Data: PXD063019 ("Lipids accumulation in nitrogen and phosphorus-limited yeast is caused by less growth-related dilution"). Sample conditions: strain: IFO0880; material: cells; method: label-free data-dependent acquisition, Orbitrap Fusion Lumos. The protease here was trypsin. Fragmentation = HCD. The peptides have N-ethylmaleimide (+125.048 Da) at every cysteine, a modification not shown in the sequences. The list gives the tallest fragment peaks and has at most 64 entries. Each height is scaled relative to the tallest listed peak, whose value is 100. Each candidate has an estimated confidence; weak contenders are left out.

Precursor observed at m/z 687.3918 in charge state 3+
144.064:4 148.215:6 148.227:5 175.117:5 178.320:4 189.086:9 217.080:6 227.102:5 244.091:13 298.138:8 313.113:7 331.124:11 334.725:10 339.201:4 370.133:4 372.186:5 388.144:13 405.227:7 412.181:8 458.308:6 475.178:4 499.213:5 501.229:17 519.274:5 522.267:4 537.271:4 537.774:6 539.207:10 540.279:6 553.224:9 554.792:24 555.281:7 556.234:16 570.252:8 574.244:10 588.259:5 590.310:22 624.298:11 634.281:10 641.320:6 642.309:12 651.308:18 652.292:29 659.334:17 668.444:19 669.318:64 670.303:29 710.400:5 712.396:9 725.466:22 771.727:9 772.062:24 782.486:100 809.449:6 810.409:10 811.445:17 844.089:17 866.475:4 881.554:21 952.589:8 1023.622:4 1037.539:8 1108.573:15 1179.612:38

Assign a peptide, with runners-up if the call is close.
- GFIVGHVTPEAAVGGPIALVR (99%)

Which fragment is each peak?
782.486  y8
1179.612  b12
554.792  b11++
725.466  y7
590.310  b12++
881.554  y9
668.444  y6
811.445  b8
1108.573  b11
334.725  y6++
298.138  internal-PEA
952.589  y10
1037.539  b10
458.308  y4
710.400  b7
175.117  y1
519.274  b10++
339.201  internal-GPIA
1023.622  y11

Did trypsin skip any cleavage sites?
The peptide contains none.